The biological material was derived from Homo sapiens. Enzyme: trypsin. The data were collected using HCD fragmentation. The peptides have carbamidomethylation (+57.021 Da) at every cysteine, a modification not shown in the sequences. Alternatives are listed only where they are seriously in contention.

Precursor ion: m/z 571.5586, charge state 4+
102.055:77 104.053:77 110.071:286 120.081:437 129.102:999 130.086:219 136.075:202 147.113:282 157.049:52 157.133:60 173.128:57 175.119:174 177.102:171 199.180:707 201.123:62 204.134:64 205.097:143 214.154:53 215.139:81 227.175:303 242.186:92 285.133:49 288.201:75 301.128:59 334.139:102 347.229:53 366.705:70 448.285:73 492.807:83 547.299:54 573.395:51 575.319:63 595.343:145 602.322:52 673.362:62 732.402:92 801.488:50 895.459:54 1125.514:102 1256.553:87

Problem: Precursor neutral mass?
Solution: Using (m/z − 1.00728) × 4, the mass is 2282.205 Da.

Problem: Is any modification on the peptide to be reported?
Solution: No, none to report.

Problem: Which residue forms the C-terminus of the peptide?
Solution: K = lysine.

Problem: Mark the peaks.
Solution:
| m/z | ion |
|---|---|
| 147.11 | y1+ +K |
| 347.23 | y3+ +SI |
| 595.34 | y5+ +FT |
| 732.40 | y6+ +H |
| 366.71 | y6++ |
| 895.46 | y7+ +Y |
| 1125.51 | y9+ +DD |
| 1256.55 | y10+ +M |
| 227.18 | b2+ +IL |
| 129.10 | y1-H2O+ |
| 130.09 | y1-NH3+ |
| 242.19 | y2-H2O+ |
| 199.18 | a2+ |
| 173.13 | internal-SI-CO |
| 177.10 | internal-GF-CO |
| 201.12 | internal-SI |
| 205.10 | internal-GF |
| 285.13 | internal-HF |
| 301.13 | internal-YH |
| 334.14 | internal-GFE |
| 102.06 | E immonium |
| 104.05 | M immonium |
| 110.07 | H immonium |
| 120.08 | F immonium |
| 136.08 | Y immonium |

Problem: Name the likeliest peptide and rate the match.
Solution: ILLLKGFELMDDYHFTSIK
ID confidence: high

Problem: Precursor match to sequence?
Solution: Theoretical m/z 571.5578; mass error +1.4 ppm.